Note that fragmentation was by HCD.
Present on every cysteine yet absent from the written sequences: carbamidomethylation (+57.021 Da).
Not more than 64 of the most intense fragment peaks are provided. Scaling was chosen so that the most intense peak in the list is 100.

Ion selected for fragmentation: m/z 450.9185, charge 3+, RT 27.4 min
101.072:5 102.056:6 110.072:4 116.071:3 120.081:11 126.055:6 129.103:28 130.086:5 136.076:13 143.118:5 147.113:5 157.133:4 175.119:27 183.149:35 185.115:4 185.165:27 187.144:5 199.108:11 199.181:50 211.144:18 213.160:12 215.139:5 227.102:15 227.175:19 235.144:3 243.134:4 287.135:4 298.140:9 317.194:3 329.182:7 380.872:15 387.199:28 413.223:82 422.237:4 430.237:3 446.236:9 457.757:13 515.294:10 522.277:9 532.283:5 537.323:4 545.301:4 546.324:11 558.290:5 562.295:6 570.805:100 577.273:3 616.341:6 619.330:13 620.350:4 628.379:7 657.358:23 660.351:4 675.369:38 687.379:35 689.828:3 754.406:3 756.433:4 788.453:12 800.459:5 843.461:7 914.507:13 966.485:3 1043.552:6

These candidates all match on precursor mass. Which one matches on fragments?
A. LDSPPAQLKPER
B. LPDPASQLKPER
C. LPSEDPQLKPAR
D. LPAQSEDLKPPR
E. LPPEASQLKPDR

Final answer: E, LPPEASQLKPDR. How many b and y ions does each candidate match? 2 for A, 4 for B, 4 for C, 5 for D and 14 for E.

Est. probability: 0.99
Identified fragments: 101.072 [imm Q], 102.056 [imm E], 175.119 [y1], 183.149 [a2], 211.144 [b2], 287.135 [int. ASQ], 298.140 [int. PEA], 329.182 [int. SQL], 380.872 [y10³⁺], 387.199 [y3], 413.223 [y11³⁺], 422.237 [y7²⁺], 457.757 [y8²⁺], 515.294 [y4], 522.277 [y9²⁺], 562.295 [y10-NH3²⁺], 570.805 [y10²⁺], 619.330 [y11²⁺], 628.379 [y5], 756.433 [y6], 843.461 [y7], 914.507 [y8], 1043.552 [y9]